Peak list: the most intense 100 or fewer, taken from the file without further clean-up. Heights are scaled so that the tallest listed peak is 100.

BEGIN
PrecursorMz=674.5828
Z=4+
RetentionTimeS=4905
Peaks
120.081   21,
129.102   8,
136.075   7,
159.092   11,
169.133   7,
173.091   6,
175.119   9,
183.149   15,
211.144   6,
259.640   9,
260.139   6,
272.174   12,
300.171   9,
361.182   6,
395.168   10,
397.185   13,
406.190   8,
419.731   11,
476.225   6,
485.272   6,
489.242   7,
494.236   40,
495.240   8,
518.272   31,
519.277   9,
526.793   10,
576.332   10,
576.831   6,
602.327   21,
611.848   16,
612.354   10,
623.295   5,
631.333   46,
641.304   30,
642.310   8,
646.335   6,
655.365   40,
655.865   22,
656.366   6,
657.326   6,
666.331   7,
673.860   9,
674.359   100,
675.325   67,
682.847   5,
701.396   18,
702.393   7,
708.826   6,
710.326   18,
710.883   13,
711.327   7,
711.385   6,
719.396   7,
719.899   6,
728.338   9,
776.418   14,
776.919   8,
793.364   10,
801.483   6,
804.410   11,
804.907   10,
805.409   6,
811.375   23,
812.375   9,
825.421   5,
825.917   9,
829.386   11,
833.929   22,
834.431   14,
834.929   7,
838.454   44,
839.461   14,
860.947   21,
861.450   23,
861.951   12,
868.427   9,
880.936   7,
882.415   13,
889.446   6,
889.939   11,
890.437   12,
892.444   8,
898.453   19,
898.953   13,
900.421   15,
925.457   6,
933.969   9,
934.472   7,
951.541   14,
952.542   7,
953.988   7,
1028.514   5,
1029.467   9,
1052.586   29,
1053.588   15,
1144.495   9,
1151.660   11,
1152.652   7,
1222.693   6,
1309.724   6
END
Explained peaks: y7 (838.45), b4 (494.24), y12(2+) (655.37), b5 (641.30), y9 (1052.59), b7-H2O (811.38), y12(2+) iso1 (655.87), y15(2+) (833.93), imm. F (120.08), y5 (602.33), y16(2+) (898.45), y6 (701.40), b6-H2O (710.33), y11(2+) (611.85), y9 iso1 (1053.59), b8 (900.42), y8 (951.54), y7 iso1 (839.46), y15(2+) iso1 (834.43), y14(2+) (776.42), b8-H2O (882.42), y16(2+) iso1 (898.95), y13-NH3(2+) (710.88), y16-NH3(2+) iso1 (890.44), b7 (829.39), y16-NH3(2+) (889.94), y7(2+) (419.73), y10 (1151.66), y9(2+) (526.79), y10(2+) (576.33), y11(2+) iso1 (612.35), b3 (395.17), b9 (1029.47), b6 (728.34), y15-NH3(2+) iso1 (825.92), b7-H2O iso1 (812.38), y17(2+) (933.97), b10 (1144.50), y1 (175.12), b7-H2O(2+) (406.19), b5 iso1 (642.31), b4 iso1 (495.24), y14(2+) iso1 (776.92), y17(2+) iso1 (934.47), y8 iso1 (952.54), y4 (489.24), y13(2+) (719.40), b6-H2O iso1 (711.33), y6 iso1 (702.39), y15(2+) iso2 (834.93), b4-H2O (476.23), y10(2+) iso1 (576.83), y12(2+) iso2 (656.37), y13(2+) iso1 (719.90), y12 (1309.72), y13-NH3(2+) iso1 (711.39), y16-H2O(2+) (889.45), internal-TA (173.09), y17-NH3(2+) (925.46), y3 (361.18), y11 (1222.69), b5-H2O (623.30), y15-NH3(2+) (825.42)
Proposed peptide: (+42.01)-HSQVFSTAEDNQSAVTIHVLQGER
How sure: uncertain
Precursor neutral mass: 2694.302 Da

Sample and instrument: The peptides result from digestion with trypsin. Acquisition instrument: Orbitrap Fusion Lumos.